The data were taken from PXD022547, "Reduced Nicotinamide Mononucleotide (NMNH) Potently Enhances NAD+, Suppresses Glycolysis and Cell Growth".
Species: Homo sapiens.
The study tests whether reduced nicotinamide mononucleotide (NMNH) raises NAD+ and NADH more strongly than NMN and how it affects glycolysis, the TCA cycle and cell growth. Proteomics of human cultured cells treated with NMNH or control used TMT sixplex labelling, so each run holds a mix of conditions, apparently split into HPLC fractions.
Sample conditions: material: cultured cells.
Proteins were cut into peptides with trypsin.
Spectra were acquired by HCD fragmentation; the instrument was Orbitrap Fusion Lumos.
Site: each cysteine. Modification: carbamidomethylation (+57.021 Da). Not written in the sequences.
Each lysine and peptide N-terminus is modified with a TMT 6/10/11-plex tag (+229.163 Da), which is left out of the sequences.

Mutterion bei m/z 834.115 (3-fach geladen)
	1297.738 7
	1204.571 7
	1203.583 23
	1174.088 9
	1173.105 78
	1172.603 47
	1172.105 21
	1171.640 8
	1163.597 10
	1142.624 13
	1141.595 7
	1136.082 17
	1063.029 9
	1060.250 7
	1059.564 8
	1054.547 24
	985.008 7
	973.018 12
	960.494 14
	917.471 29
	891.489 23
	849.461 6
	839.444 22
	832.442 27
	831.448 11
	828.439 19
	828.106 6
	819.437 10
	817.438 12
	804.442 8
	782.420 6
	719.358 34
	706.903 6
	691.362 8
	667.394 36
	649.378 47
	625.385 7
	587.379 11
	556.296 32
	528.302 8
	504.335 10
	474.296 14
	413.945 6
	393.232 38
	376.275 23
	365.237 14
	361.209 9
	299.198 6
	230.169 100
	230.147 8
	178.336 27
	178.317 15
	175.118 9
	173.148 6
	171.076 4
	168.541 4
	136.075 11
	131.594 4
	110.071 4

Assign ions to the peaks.
376.275: y1+
504.335: y2+
667.394: y3+
782.420: y4+
839.444: y5+
1297.738: y7+
649.378: y7++
891.489: y11++
973.018: y12++
1054.547: y13++
393.232: b1+
556.296: b2+
719.358: b3+
832.442: b4+
960.494: b5+
1203.583: b7+
831.448: b9++
917.471: b11++
1063.029: b13++
365.237: a1+
528.302: a2+
691.362: a3+
804.442: a4+
828.106: parent-H2O+++
828.439: parent-NH3+++
136.075: imm(Y)
230.169: whole tag

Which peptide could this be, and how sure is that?
YYYIQQDTKGDYQK (confidence 99%)